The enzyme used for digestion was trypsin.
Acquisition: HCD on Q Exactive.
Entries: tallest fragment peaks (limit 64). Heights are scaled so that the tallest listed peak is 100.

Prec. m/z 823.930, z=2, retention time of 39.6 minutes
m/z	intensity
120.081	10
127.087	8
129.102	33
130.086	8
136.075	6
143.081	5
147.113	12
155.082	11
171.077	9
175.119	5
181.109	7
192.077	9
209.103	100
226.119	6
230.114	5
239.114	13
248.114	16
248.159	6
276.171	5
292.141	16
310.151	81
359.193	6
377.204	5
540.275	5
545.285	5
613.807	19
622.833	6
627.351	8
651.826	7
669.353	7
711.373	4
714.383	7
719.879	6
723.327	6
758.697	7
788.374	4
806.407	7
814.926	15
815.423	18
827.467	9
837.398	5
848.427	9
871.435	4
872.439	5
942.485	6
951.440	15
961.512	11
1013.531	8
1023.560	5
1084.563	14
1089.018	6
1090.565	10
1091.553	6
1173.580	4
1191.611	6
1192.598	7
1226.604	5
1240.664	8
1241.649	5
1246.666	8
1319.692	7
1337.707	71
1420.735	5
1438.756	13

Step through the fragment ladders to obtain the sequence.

Precursor m/z 823.930, charge 2+, neutral mass 1645.845 Da.

y series, read from the C-terminus, starting from water plus a proton (19.018):
y1 147.113: +128.095 = K
y2 248.159: +101.046 = T
y3 377.204: +129.045 = E
y5 627.351: +250.147 = a gap, perhaps H + L/I
y6 714.383: +87.032 = S
y7 827.467: +113.084 = L/I
y8 942.485: +115.018 = D
y9 1013.531: +71.046 = A
y10 1084.563: +71.032 = A
y 1240.664: +156.101 = a gap, perhaps R, or G + V
y 1337.707: +97.043 = P
y 1438.756: +101.049 = T
What remains between the final y ion and the whole peptide (MH+)? 208.10 = a gap, perhaps A + H

b-ion series, N-terminus onward, starting at 1.007 (a proton):
b2 209.103: +208.096 = a gap, perhaps A + H
b3 310.151: +101.048 = T

Sequence with mass gaps: [208.096]TP[156.101]AADLS[250.147]ETK. L stands for leucine or isoleucine, which have the same mass.

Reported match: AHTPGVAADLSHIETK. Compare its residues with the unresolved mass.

208.096: AH, 208.096 by calculation
156.101: GV, 156.090 by calculation
250.147: HI, 250.143 by calculation
The peptide's calculated mass is 1645.842 Da.

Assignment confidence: secure
Matched peaks:
m/z 147.113: y1
m/z 248.159: y2
m/z 377.204: y3
m/z 627.351: y5
m/z 714.383: y6
m/z 827.467: y7
m/z 942.485: y8
m/z 1013.531: y9
m/z 1084.563: y10
m/z 1240.664: y12
m/z 1337.707: y13
m/z 669.353: y13^2+
m/z 1438.756: y14
m/z 719.879: y14^2+
m/z 209.103: b2
m/z 310.151: b3
m/z 129.102: y1-H2O
m/z 130.086: y1-NH3
m/z 359.193: y3-H2O
m/z 1319.692: y13-H2O
m/z 1420.735: y14-H2O
m/z 711.373: y14-NH3^2+
m/z 292.141: b3-H2O
m/z 545.285: b6-H2O
m/z 181.109: a2
m/z 814.926: precursor-H2O^2+
m/z 815.423: precursor-NH3^2+
m/z 127.087: internal PG-CO
m/z 143.081: internal AA
m/z 155.082: internal PG
m/z 239.114: internal HT